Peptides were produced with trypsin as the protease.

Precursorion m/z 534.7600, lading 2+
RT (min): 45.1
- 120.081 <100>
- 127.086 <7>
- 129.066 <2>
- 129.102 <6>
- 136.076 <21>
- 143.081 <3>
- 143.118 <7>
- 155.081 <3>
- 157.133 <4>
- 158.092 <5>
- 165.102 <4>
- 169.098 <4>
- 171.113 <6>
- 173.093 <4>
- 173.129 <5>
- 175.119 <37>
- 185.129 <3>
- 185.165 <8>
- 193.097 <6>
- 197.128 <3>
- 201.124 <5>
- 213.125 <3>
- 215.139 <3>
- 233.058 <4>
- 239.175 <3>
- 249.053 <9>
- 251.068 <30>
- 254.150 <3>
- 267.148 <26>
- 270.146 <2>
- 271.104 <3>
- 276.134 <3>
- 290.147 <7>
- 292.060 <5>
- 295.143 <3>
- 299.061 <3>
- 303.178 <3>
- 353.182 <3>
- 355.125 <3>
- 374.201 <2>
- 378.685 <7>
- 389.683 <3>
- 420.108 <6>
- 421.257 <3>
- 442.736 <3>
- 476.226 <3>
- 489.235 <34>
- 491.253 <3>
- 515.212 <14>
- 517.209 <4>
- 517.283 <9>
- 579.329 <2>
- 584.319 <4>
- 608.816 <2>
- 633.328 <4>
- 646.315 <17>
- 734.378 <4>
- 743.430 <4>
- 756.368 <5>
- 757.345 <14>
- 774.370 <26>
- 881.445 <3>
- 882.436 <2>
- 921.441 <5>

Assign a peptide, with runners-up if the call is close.
FFQENIDR (0.98)

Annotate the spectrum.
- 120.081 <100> immonium F
- 127.086 <7> none
- 129.066 <2> none
- 129.102 <6> none
- 136.076 <21> none
- 143.081 <3> none
- 143.118 <7> none
- 155.081 <3> none
- 157.133 <4> none
- 158.092 <5> y1-NH3
- 165.102 <4> none
- 169.098 <4> none
- 171.113 <6> none
- 173.093 <4> none
- 173.129 <5> none
- 175.119 <37> y1
- 185.129 <3> none
- 185.165 <8> none
- 193.097 <6> none
- 197.128 <3> none
- 201.124 <5> none
- 213.125 <3> none
- 215.139 <3> none
- 233.058 <4> none
- 239.175 <3> none
- 249.053 <9> none
- 251.068 <30> none
- 254.150 <3> none
- 267.148 <26> a2
- 270.146 <2> none
- 271.104 <3> none
- 276.134 <3> FQ internal
- 290.147 <7> y2
- 292.060 <5> none
- 295.143 <3> b2
- 299.061 <3> none
- 303.178 <3> none
- 353.182 <3> none
- 355.125 <3> none
- 374.201 <2> none
- 378.685 <7> y6-H2O(2+)
- 389.683 <3> none
- 420.108 <6> none
- 421.257 <3> none
- 442.736 <3> none
- 476.226 <3> none
- 489.235 <34> none
- 491.253 <3> none
- 515.212 <14> none
- 517.209 <4> none
- 517.283 <9> none
- 579.329 <2> none
- 584.319 <4> none
- 608.816 <2> none
- 633.328 <4> none
- 646.315 <17> y5
- 734.378 <4> none
- 743.430 <4> none
- 756.368 <5> y6-H2O
- 757.345 <14> y6-NH3
- 774.370 <26> y6
- 881.445 <3> none
- 882.436 <2> none
- 921.441 <5> y7

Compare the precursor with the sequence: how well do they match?
Error in ppm: +1.7 (calculated m/z 534.7591).

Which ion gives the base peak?
The signal at m/z 120.081 is annotated immonium F: the immonium ion of phenylalanine.

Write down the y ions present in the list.
y1, y2, y5, y6 and y7.

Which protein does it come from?
MMS19 nucleotide excision repair protein (PTSG_05025, F2U9A6, Salpingoeca rosetta), residues 834 to 841.